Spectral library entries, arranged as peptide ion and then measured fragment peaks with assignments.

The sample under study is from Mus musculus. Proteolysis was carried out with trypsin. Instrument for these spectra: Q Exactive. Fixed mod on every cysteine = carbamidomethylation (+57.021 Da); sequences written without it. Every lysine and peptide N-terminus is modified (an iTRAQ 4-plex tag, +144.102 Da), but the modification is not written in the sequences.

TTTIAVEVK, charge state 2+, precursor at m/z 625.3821
291.214 / 1000 <y1>
390.283 / 515 <y2>
145.109 / 499 <intact tag>
689.430 / 392 <y5>
175.119 / 365
519.325 / 270 <y3>
632.373 / 265 <b5>
430.242 / 249 <b3-18>
448.252 / 217 <b3>
742.392 / 211
110.071 / 211
618.395 / 208 <y4>
891.469 / 202
703.376 / 194
218.161 / 186 <a1>
1105.667 / 182
246.156 / 170 <b1>
802.515 / 163 <y6>
258.193 / 162
561.340 / 149 <b4>
136.076 / 142
374.157 / 138
404.227 / 133
659.353 / 127
477.278 / 127
543.326 / 116 <b4-18>
501.315 / 115 <y3-18>
386.216 / 110
1004.611 / 103 <y8>
212.103 / 102
628.380 / 99
696.317 / 99
420.256 / 95 <a3>
101.071 / 93
533.343 / 89 <a4>
308.173 / 89
371.276 / 85
158.093 / 85
185.092 / 85
442.314 / 81
616.333 / 80
449.284 / 80
574.333 / 79
731.443 / 78 <b6>
517.310 / 78
199.108 / 78
903.562 / 76 <y7>
474.267 / 76
804.380 / 76
794.419 / 75
181.097 / 74
230.198 / 74
631.362 / 72
699.417 / 71
437.197 / 69
760.406 / 69
615.834 / 66
412.231 / 65
232.141 / 65
603.333 / 64
606.321 / 63
163.119 / 62
171.112 / 61
392.262 / 60
228.182 / 59
374.251 / 59
194.092 / 58
119.080 / 57
548.354 / 56
571.357 / 55
758.413 / 55
347.205 / 53 <b2>
195.076 / 52
1130.600 / 52
199.071 / 51
860.486 / 50 <b7>
581.289 / 50
289.208 / 50
473.254 / 49
167.081 / 49
855.477 / 48
402.248 / 48
155.081 / 46
210.041 / 46
811.341 / 46
491.266 / 44
300.155 / 43 <AVE internal>
1046.568 / 42
468.283 / 41
245.124 / 41
213.086 / 41
140.070 / 41
187.143 / 41
133.043 / 40
352.189 / 40
424.192 / 40
359.166 / 40
496.278 / 40
215.139 / 39
319.145 / 39
Confidence in the match: almost certain